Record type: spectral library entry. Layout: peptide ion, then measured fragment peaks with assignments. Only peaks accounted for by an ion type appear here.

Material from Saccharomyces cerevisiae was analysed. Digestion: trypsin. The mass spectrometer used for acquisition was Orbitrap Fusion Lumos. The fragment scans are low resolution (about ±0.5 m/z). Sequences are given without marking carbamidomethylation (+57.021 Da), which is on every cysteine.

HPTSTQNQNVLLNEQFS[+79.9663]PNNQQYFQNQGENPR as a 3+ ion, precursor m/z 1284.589
* 175.03 | 26 y1
* 212.25 | 15 b4 2+
* 235.19 | 47 b2
* 255.11 | 23 y2-NH3
* 272.15 | 69 y2
* 369.22 | 27 y3-NH3
* 386.17 | 36 y3
* 554.31 | 27 b10 2+ or y5-H2O
* 572.24 | 78 y5
* 573.17 | 20 y5 isotope
* 700.49 | 31 y6
* 814.21 | 32 y7
* 815.41 | 19 y7 isotope
* 876.34 | 17 b8-H2O
* 894.25 | 39 b8
* 895.26 | 15 b8 isotope
* 925.40 | 28 y8-NH3
* 942.33 | 60 y8
* 943.39 | 43 y8 isotope
* 990.45 | 19 b9-H2O
* 1008.59 | 33 b9
* 1025.55 | 15 y17-H3PO4 2+
* 1072.38 | 15 y9-NH3
* 1089.64 | 100 y9
* 1090.51 | 53 y9 isotope
* 1107.55 | 43 b10
* 1108.52 | 26 b10 isotope
* 1202.65 | 18 b11-H2O
* 1220.72 | 21 b11
* 1221.68 | 19 b11 isotope
* 1252.63 | 88 y10
* 1253.59 | 58 y10 isotope
* 1333.71 | 26 b12
* 1380.64 | 20 y11
* 1381.66 | 16 y11 isotope
Posterior probability: 99%

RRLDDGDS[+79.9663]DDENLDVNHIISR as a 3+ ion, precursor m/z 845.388
* 129.12 | 12 a1
* 262.16 | 13 y2
* 271.32 | 36 b4 2+
* 328.62 | 37 b5 2+
* 357.21 | 14 y3-H2O or b6 2+
* 375.29 | 11 y3
* 414.94 | 46 b7 2+
* 488.28 | 16 y4
* 506.85 | 36 b9-H3PO4 2+
* 555.69 | 23 b9 2+
* 564.25 | 39 b10-H3PO4 2+
* 625.50 | 12 y5
* 656.38 | 15 b5
* 677.69 | 32 b11 2+
* 722.32 | 12 y6-NH3
* 739.38 | 14 y6
* 800.01 | 33 b14-H3PO4 2+
* 805.03 | 12 y14-H3PO4 2+
* 813.13 | 100 p-H3PO4 3+
* 828.33 | 14 b7
* 838.43 | 31 y7
* 906.43 | 12 b16-H3PO4 2+
* 953.54 | 26 y8
* 954.49 | 10 y8 isotope
* 1066.67 | 13 y9
Posterior probability: 99%

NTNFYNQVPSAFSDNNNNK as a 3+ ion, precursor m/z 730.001
* 136.09 | 17 imm Y
* 199.07 | 11 b2-NH3
* 216.17 | 100 b2
* 245.09 | 12 y4 2+
* 358.13 | 9 y3-NH3
* 460.21 | 19 b4-NH3
* 477.22 | 68 b4
* 478.22 | 9 b4 isotope
* 556.16 | 19 y10 2+
* 583.35 | 12 b10 2+
* 603.36 | 14 y5
* 805.33 | 15 y7
* 882.27 | 10 b7
* 1023.46 | 9 y9
* 1207.65 | 10 y11
Posterior probability: 98%